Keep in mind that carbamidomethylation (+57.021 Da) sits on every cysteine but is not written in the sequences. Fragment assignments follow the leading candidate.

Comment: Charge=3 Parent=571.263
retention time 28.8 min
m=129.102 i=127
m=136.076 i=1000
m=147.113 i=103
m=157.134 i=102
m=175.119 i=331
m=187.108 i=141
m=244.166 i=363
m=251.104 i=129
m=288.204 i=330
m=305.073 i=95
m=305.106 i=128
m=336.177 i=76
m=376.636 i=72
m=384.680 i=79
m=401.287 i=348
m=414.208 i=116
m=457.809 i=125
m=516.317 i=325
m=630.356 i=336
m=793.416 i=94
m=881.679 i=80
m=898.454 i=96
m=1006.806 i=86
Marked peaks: 175.119 -> y1 +R, 288.204 -> y2 +I, 401.287 -> y3 +I, 516.317 -> y4 +D, 630.356 -> y5 +N, 793.416 -> y6 +Y, 414.208 -> b3 +YIH, 136.076 -> Imm-Y
Peptide call: YIHGM[Oxidation]DADYNDIIR (near certain)
Theoretical neutral mass: 1710.7672 Da; Matched intensity: 62%; Protein: Pyruvate decarboxylase (SMACR_03488, A0A8S8ZJ11); Residues: 486-499; Neutral mass: 1710.767 Da

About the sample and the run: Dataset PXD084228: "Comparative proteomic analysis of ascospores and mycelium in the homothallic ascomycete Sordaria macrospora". Material from Sordaria macrospora was analysed. The sample: genotype: wild type; medium: SWG medium. Enzymatic digestion was performed using trypsin. Instrument: Q Exactive HF; fragmentation: HCD.